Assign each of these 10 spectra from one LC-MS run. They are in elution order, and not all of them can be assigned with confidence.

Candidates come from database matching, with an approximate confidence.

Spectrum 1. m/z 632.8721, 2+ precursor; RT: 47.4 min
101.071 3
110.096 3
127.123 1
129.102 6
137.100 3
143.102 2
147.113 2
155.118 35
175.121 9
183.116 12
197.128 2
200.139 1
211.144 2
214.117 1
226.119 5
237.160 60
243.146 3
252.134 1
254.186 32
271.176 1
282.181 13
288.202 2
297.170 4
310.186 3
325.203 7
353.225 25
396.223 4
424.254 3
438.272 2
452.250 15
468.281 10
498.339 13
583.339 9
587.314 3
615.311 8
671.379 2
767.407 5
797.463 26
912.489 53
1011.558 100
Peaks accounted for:
| m/z | ion |
|---|---|
| 175.121 | y(1)+ +R |
| 288.202 | y(2)+ +I |
| 498.339 | y(4)+ +PL |
| 797.463 | y(7)+ +GNQ |
| 912.489 | y(8)+ +D |
| 1011.558 | y(9)+ +V |
| 254.186 | b(2)+ +[+26.0157]-VK |
| 468.281 | b(4)+ +VD |
| 767.407 | b(7)+ +GNQ |
| 271.176 | y(2)-NH3+ |
| 237.160 | b(2)-NH3+ |
| 211.144 | int PL |
| 226.119 | int QP |
| 101.071 | Q immonium |
Proposed peptide: [+26.0157]-VKVDGNQPLIR (low)
Precursor neutral mass: 1263.730 Da

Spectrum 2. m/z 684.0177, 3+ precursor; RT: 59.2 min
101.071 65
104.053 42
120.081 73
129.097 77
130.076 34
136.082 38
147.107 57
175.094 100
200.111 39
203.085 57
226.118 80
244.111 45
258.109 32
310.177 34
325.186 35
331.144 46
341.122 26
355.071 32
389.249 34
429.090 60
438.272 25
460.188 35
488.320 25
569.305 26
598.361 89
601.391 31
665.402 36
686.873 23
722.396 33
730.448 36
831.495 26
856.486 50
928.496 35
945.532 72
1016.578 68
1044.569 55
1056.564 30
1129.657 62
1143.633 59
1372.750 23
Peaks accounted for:
| m/z | ion |
|---|---|
| 389.249 | y(3)+ +NKK |
| 488.320 | y(4)+ +V |
| 730.448 | y(6)+ +EI |
| 831.495 | y(7)+ +T |
| 945.532 | y(8)+ +N |
| 1016.578 | y(9)+ +A |
| 1129.657 | y(10)+ +L |
| 1372.750 | y(12)+ +N[+0.9840]Q |
| 686.873 | y(12)++ |
| 722.396 | y(13)++ +A |
| 203.085 | b(2)+ +MA |
| 331.144 | b(3)+ +Q |
| 460.188 | b(4)+ +E |
| 101.071 | Q immonium |
| 104.053 | M immonium |
| 120.081 | F immonium |
Proposed peptide: MAQEFAN[+0.9840]QLANTEIVNKK (moderate); MAQEFANQ[+0.9840]LANTEIVNKK (very low)
Positional isomers that this scan does not fully resolve.
Protein: Uncharacterized protein (PSON_ATCC_30995.1.T0880154, A0A8S1PVU4) | Residues: 308-325 | Precursor neutral mass: 2049.031 Da

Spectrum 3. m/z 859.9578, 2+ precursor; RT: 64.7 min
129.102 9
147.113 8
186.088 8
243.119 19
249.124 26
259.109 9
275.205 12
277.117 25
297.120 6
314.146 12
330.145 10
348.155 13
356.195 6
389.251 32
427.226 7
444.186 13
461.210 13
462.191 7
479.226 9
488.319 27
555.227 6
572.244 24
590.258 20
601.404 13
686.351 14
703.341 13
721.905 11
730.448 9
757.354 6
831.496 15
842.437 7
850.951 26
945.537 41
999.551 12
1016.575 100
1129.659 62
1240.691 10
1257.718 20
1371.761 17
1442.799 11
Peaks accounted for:
| m/z | ion |
|---|---|
| 147.113 | y(1)+ +K |
| 275.205 | y(2)+ +K |
| 389.251 | y(3)+ +N |
| 488.319 | y(4)+ +V |
| 601.404 | y(5)+ +I |
| 730.448 | y(6)+ +E |
| 831.496 | y(7)+ +T |
| 945.537 | y(8)+ +N |
| 1016.575 | y(9)+ +A |
| 1129.659 | y(10)+ +L |
| 1257.718 | y(11)+ +Q |
| 1371.761 | y(12)+ +N |
| 1442.799 | y(13)+ +A |
| 721.905 | y(13)++ |
| 277.117 | b(2)+ +EF |
| 348.155 | b(3)+ +A |
| 590.258 | b(5)+ +NQ |
| 703.341 | b(6)+ +L |
| 129.102 | y(1)-H2O+ |
| 999.551 | y(9)-NH3+ |
| 1240.691 | y(11)-NH3+ |
| 259.109 | b(2)-H2O+ |
| 330.145 | b(3)-H2O+ |
| 444.186 | b(4)-H2O+ |
| 572.244 | b(5)-H2O+ |
| 757.354 | b(7)-NH3+ |
| 249.124 | a(2)+ |
| 850.951 | p-H2O++ |
| 186.088 | int AN |
| 314.146 | int ANQ |
| 356.195 | int NQL |
Proposed peptide: EFANQLANTEIVNKK (very high)
Theoretical neutral mass: 1717.8999 Da | Cleavages seen: 13 of 14 | Protein: Uncharacterized protein (PSON_ATCC_30995.1.T0880154, A0A8S1PVU4) | Residues: 311-325 | Precursor neutral mass: 1717.901 Da | Termini: one end was not made by the enzyme

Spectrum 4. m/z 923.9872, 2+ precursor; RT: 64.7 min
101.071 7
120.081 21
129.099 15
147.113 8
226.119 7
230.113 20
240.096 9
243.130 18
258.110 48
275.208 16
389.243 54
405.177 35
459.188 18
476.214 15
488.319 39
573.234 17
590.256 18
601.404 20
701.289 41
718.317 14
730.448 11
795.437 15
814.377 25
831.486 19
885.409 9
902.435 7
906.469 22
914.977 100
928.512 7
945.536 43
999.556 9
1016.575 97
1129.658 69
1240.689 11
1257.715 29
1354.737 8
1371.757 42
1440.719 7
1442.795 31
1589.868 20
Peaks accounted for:
| m/z | ion |
|---|---|
| 147.113 | y(1)+ +K |
| 275.208 | y(2)+ +K |
| 488.319 | y(4)+ +VN |
| 601.404 | y(5)+ +I |
| 730.448 | y(6)+ +E |
| 831.486 | y(7)+ +T |
| 945.536 | y(8)+ +N |
| 1016.575 | y(9)+ +A |
| 1129.658 | y(10)+ +L |
| 1257.715 | y(11)+ +Q |
| 1371.757 | y(12)+ +N |
| 1442.795 | y(13)+ +A |
| 1589.868 | y(14)+ +F |
| 795.437 | y(14)++ |
| 258.110 | b(2)+ +QE |
| 405.177 | b(3)+ +F |
| 476.214 | b(4)+ +A |
| 590.256 | b(5)+ +N |
| 718.317 | b(6)+ +Q |
| 902.435 | b(8)+ +LA |
| 928.512 | y(8)-NH3+ |
| 999.556 | y(9)-NH3+ |
| 1240.689 | y(11)-NH3+ |
| 1354.737 | y(12)-NH3+ |
| 240.096 | b(2)-H2O+ |
| 459.188 | b(4)-NH3+ |
| 573.234 | b(5)-NH3+ |
| 701.289 | b(6)-NH3+ |
| 814.377 | b(7)-NH3+ |
| 885.409 | b(8)-NH3+ |
| 1440.719 | b(13)-H2O+ |
| 101.071 | a(1)+ |
| 230.113 | a(2)+ |
| 914.977 | p-H2O++ |
| 120.081 | F immonium |
Proposed peptide: QEFANQLANTEIVNKK (very high)
Theoretical neutral mass: 1845.9585 Da | Cleavages seen: 13 of 15 | Protein: Uncharacterized protein (PSON_ATCC_30995.1.T0880154, A0A8S1PVU4) | Residues: 310-325 | Precursor neutral mass: 1845.960 Da | Termini: one end was not made by the enzyme

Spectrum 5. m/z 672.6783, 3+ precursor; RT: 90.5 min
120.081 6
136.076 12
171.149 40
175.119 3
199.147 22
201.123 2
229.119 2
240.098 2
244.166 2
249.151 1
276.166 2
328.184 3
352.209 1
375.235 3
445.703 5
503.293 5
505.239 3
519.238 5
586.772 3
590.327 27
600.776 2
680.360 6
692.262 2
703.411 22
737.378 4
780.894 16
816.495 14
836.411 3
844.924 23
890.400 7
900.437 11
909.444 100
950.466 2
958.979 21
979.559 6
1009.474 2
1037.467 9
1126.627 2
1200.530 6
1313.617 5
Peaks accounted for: none made
Proposed peptide: unidentified
Precursor neutral mass: 2015.013 Da

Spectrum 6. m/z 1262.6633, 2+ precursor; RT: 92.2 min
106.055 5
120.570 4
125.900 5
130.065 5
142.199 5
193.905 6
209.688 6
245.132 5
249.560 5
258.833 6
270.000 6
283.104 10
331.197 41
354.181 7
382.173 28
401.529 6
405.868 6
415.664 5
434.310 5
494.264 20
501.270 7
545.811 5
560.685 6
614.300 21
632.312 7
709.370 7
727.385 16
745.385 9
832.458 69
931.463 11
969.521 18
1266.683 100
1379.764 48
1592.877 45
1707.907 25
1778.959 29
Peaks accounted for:
| m/z | ion |
|---|---|
| 331.197 | y(3)+ +PSK |
| 494.264 | y(4)+ +Y |
| 832.458 | y(7)+ +PQL |
| 969.521 | y(8)+ +H |
| 1266.683 | y(11)+ +PSI |
| 1379.764 | y(12)+ +L |
| 1592.877 | y(15)+ +GGV |
| 1707.907 | y(16)+ +D |
| 1778.959 | y(17)+ +A |
| 245.132 | b(2)+ +LM |
| 632.312 | b(6)+ |
| 745.385 | b(7)+ +I |
| 931.463 | b(9)+ +AD |
| 614.300 | b(6)-H2O+ |
| 727.385 | b(7)-H2O+ |
Proposed peptide: LMANTTIADGGVLPSIHPQLYPSK at M+1 (high)
Theoretical neutral mass: 2522.3203 Da | Cleavages seen: 11 of 23 | Protein: Histone H2A (POCTA_138.1.T0550019, A0A8S1UYM6) | Residues: 103-126 | Precursor neutral mass: 2523.312 Da (M+1 peak)

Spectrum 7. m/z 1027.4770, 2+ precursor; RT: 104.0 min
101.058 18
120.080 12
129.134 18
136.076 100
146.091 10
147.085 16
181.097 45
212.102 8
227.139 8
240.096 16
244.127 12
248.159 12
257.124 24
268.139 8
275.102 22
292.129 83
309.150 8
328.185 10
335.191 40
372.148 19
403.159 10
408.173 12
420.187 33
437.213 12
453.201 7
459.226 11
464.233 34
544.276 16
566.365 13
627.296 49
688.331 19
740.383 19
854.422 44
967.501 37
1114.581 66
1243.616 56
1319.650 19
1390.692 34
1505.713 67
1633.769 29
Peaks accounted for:
| m/z | ion |
|---|---|
| 248.159 | y(2)+ +TK |
| 335.191 | y(3)+ +S |
| 464.233 | y(4)+ +E |
| 627.296 | y(5)+ +Y |
| 740.383 | y(6)+ +L |
| 854.422 | y(7)+ +N |
| 967.501 | y(8)+ +L |
| 1114.581 | y(9)+ +F |
| 1243.616 | y(10)+ +E |
| 1390.692 | y(11)+ +F |
| 1505.713 | y(12)+ +D |
| 1633.769 | y(13)+ +Q |
| 292.129 | b(2)+ +YQ |
| 420.187 | b(3)+ +Q |
| 275.102 | b(2)-NH3+ |
| 403.159 | b(3)-NH3+ |
| 257.124 | int QQ |
| 372.148 | int QQD |
| 120.080 | F immonium |
| 136.076 | Y immonium |
Proposed peptide: YQQQDFEFLNLYESTK at M+1 (high)
Theoretical neutral mass: 2051.9476 Da | Cleavages seen: 13 of 15 | Precursor neutral mass: 2052.939 Da (M+1 peak)

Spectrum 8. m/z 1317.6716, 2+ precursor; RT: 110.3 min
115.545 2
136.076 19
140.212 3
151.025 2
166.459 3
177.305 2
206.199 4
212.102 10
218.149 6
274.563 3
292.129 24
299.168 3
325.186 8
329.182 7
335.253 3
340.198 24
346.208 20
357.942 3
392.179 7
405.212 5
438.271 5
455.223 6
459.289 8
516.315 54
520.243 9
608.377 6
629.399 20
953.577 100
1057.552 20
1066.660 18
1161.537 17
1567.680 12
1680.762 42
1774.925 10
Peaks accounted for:
| m/z | ion |
|---|---|
| 218.149 | y(2)+ +AK |
| 346.208 | y(3)+ +Q |
| 459.289 | y(4)+ +L |
| 516.315 | y(5)+ +G |
| 629.399 | y(6)+ +L |
| 953.577 | y(9)+ +PNL |
| 1066.660 | y(10)+ +L |
| 1774.925 | y(16)+ |
| 1057.552 | y(19)++ +PNK |
| 292.129 | b(3)+ +GAY |
| 405.212 | b(4)+ +I |
| 520.243 | b(5)+ +D |
| 1567.680 | b(14)+ |
| 1680.762 | b(15)+ +L |
| 329.182 | y(3)-NH3+ |
| 212.102 | int PN |
| 299.168 | int GLQ |
| 325.186 | int LPN |
| 340.198 | int PNK |
| 392.179 | int YID |
| 438.271 | int LPNL |
| 455.223 | int DPNK |
| 608.377 | int PNLLGL |
| 136.076 | Y immonium |
Proposed peptide: GAYIDPNKGNYENMLPNLLGLQAK at M+1 (high)
Theoretical neutral mass: 2632.3319 Da | Cleavages seen: 11 of 23 | Precursor neutral mass: 2633.329 Da (M+1 peak)

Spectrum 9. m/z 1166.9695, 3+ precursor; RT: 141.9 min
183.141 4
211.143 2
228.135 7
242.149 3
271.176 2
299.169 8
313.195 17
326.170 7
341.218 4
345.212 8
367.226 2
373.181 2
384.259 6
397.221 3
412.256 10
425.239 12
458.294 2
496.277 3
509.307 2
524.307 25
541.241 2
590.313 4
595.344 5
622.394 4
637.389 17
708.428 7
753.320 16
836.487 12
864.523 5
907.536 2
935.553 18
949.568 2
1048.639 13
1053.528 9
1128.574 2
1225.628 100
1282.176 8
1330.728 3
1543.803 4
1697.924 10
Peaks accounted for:
| m/z | ion |
|---|---|
| 345.212 | y(3)+ +PTK |
| 458.294 | y(4)+ +I |
| 907.536 | y(8)+ |
| 1697.924 | y(15)+ |
| 1128.574 | y(21)++ |
| 1225.628 | y(23)++ +PP |
| 1282.176 | y(24)++ +I |
| 1543.803 | y(29)++ |
| 228.135 | b(3)+ +VGA |
| 341.218 | b(4)+ +I |
| 412.256 | b(5)+ +A |
| 509.307 | b(6)+ +P |
| 622.394 | b(7)+ +I |
| 836.487 | b(9)+ +DV |
| 935.553 | b(10)+ +V |
| 1048.639 | b(11)+ +I |
| 384.259 | a(5)+ |
| 211.143 | int PI |
| 242.149 | int IQ |
| 326.170 | int PID |
| 425.239 | int PIDV |
| 524.307 | int PIDVV |
| 541.241 | int PGPTGM |
| 637.389 | int PIDVVI |
Proposed peptide: VGAIAPIDVVIPPGPTGMDPASIQFFHALQIPTK at M+1 (high)
Theoretical neutral mass: 3496.8792 Da | Cleavages seen: 13 of 33 | Precursor neutral mass: 3497.887 Da (M+1 peak)

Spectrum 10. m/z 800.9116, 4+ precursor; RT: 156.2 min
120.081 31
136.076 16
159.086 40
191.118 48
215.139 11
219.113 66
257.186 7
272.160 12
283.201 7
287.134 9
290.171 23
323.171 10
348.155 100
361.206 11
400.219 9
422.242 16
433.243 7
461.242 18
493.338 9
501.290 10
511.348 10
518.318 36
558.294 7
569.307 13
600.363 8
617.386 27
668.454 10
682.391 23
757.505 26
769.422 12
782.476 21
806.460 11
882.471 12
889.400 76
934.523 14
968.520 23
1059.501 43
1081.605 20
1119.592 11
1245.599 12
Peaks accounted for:
| m/z | ion |
|---|---|
| 889.400 | y(7)+ |
| 1059.501 | y(9)+ +GL |
| 1245.599 | y(11)+ +SV |
| 219.113 | b(2)+ +AF |
| 348.155 | b(3)+ +E |
| 461.242 | b(4)+ +I |
| 558.294 | b(5)+ +P |
| 882.471 | b(8)+ +PQV |
| 287.134 | y(2)-NH3+ |
| 191.118 | a(2)+ |
| 433.243 | a(4)+ |
| 272.160 | int ISA |
| 323.171 | int PPQ |
| 400.219 | int ISAQ |
| 422.242 | int PPQV |
| 569.307 | int PPQVF |
| 682.391 | int PPQVFI |
| 120.081 | F immonium |
| 136.076 | Y immonium |
Proposed peptide: AFEIPPQVFISAQLLDWSVGLPHGYMER (high)
Theoretical neutral mass: 3199.6165 Da | Cleavages seen: 8 of 27 | Precursor neutral mass: 3199.617 Da

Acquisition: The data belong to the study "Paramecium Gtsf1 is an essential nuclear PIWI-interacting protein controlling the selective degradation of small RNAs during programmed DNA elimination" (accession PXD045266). The biological material was derived from Paramecium triaurelia. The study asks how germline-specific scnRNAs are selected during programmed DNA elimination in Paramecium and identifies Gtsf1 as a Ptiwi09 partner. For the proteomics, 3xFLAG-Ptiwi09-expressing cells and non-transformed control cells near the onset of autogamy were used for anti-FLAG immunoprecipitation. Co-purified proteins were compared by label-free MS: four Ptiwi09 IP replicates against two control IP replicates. Sample details: strain: 51; material: whole cells; time: about 1.5 h before onset of autogamy; extract: anti-FLAG immunoprecipitation. Digestion of the proteins employed trypsin. Instrument: LTQ Orbitrap Elite.